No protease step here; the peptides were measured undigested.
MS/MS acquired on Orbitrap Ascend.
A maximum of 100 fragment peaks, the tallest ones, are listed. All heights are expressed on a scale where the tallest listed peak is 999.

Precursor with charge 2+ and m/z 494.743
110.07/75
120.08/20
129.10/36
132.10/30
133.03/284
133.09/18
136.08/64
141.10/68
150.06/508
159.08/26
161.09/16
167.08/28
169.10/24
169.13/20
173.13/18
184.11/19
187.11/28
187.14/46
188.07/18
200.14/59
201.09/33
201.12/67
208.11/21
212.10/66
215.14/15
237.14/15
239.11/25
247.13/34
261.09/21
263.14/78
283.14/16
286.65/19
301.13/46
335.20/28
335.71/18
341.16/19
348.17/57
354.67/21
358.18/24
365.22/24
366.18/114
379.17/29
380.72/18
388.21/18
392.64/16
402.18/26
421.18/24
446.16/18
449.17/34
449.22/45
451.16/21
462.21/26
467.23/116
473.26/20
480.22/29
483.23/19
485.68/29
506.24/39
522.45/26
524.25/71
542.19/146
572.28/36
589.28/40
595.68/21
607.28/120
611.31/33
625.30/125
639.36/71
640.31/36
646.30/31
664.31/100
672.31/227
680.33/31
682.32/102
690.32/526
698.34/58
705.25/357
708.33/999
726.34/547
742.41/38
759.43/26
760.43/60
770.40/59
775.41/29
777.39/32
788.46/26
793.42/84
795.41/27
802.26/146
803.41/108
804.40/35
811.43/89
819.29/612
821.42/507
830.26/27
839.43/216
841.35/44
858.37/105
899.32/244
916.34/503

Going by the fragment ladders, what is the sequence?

For precursor m/z 494.743 and charge 2+: neutral mass 987.471 Da.

For the b series, read from the N-terminus and start from a proton (1.007):
b? 366.18: +365.17 = a gap of unknown composition
b? 467.23: +101.05 = T
b? 524.25: +57.02 = G
b? 625.30: +101.05 = T
b? 726.34: +101.04 = T
b? 839.43: +113.09 = L/I
Subtracting water and the last b ion from MH+: 131.04 = M

So far the sequence reads [365.17]TGTTLM, with masses in place of the unread parts. Mass does not tell L from I, so L stands for either.

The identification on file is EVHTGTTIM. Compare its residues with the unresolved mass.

The gap of 365.17 is EVH, calculated 365.170.
Whole peptide: calculated 987.470 Da, measured 987.471.

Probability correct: 0.99
What each peak is: 708.33 is b7-H2O, 726.34 is b7, 150.06 is y1, 821.42 is b8-H2O, 839.43 is b8, 625.30 is b6, 607.28 is b6-H2O, 467.23 is b4, 366.18 is b3, 811.43 is a8, 263.14 is y2, 110.07 is Imm-H, 524.25 is b5, 201.12 is a2, 698.34 is a7, 348.17 is b3-H2O, 449.22 is b4-H2O, 506.24 is b5-H2O, 354.67 is b7-H2O²⁺